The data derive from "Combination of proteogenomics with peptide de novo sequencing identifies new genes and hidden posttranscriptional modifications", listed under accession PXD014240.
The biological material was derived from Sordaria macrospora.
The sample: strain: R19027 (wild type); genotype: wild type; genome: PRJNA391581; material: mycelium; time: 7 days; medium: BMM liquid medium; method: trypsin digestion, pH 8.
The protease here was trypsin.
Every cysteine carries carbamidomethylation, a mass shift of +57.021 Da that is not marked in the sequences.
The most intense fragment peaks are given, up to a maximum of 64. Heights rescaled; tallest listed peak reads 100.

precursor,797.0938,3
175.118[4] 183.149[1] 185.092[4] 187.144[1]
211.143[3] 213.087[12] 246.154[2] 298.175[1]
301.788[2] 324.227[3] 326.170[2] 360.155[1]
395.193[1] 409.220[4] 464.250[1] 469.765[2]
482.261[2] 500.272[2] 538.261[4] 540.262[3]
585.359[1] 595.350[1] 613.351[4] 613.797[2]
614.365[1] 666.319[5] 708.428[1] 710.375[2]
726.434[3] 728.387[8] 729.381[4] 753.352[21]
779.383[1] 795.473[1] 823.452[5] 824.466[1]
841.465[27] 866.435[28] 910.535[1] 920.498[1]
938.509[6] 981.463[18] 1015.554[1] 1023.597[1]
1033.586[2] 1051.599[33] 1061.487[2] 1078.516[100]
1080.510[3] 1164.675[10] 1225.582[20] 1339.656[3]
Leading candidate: LPSTTLLDPLLFPDLSQEYAR
Est. probability: 99%
Calculated monoisotopic mass: 2388.2577 Da
Backbone bonds with an ion: 18 of 20
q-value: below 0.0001
Measured neutral mass: 2388.260 Da
Annotation: 175.118 (y1), 183.149 (a2), 185.092 (int. PS), 211.143 (b2), 213.087 (int. DP), 246.154 (y2), 298.175 (b3), 324.227 (int. PLL), 326.170 (int. LDP), 360.155 (int. FPD), 409.220 (y3), 482.261 (b5-18), 500.272 (b5), 538.261 (y4), 585.359 (a6), 595.350 (b6-18), 613.351 (b6), 666.319 (y5), 708.428 (b7-18), 726.434 (b7), 753.352 (y6), 823.452 (b8-18), 841.465 (b8), 866.435 (y7), 920.498 (b9-18), 938.509 (b9), 981.463 (y8), 1033.586 (b10-18), 1051.599 (b10), 1061.487 (y9-17), 1078.516 (y9), 1164.675 (b11), 1225.582 (y10)